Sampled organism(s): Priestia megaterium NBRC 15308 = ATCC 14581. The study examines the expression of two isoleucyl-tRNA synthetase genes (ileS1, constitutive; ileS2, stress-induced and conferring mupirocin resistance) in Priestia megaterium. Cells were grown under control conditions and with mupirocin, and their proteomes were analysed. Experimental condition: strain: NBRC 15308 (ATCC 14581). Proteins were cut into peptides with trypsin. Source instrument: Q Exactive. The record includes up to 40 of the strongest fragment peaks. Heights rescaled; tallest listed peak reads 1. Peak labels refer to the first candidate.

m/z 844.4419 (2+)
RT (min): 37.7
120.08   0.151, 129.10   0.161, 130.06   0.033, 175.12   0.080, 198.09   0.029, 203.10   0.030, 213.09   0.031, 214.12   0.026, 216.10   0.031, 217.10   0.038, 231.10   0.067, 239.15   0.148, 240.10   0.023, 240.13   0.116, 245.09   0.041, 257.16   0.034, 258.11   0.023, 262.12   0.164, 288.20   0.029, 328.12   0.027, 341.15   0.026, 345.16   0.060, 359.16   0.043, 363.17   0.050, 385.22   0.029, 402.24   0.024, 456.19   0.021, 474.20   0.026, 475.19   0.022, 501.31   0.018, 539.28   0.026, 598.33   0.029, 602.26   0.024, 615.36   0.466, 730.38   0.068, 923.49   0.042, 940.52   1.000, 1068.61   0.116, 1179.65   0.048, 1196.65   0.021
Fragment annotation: 175.12 is y1 +R; 288.20 is y2 +I; 402.24 is y3 +N; 501.31 is y4 +V; 615.36 is y5 +N; 730.38 is y6 +D; 940.52 is y8 +PL; 1068.61 is y9 +K; 262.12 is b2 +FN; 363.17 is b3 +T; 385.22 is y3-NH3; 598.33 is y5-NH3; 923.49 is y8-NH3; 1179.65 is y10-NH3; 245.09 is b2-NH3; 345.16 is b3-H2O; 474.20 is b4-H2O; 602.26 is b5-H2O; 198.09 is internal-NT-H2O; 203.10 is internal-TE-CO; 213.09 is internal-TE-H2O; 214.12 is internal-NV; 216.10 is internal-NT; 231.10 is internal-TE; 240.10 is internal-EQ-H2O; 257.16 is internal-QK; 258.11 is internal-EQ; 341.15 is internal-TEQ-H2O; 359.16 is internal-TEQ; 539.28 is internal-PLDNV; 120.08 is imm. F
Putative peptide: FNTEQKPLDNVNIR (0.99)
Mods: none
Chemical formula: C73H118N22O24
Calculated monoisotopic mass: 1686.8689 Da
Precursor mass error: +0.2 ppm
Explained intensity: 83%
Cleavages seen: 10 of 13
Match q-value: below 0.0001
Source protein: Oligopeptide-binding protein oppA (oppA, A0A0B6AJB9)
Location: 310-323
Protein's organism: Priestia megaterium
Order taken from the database: F1-N2, E4-Q5, P7-L8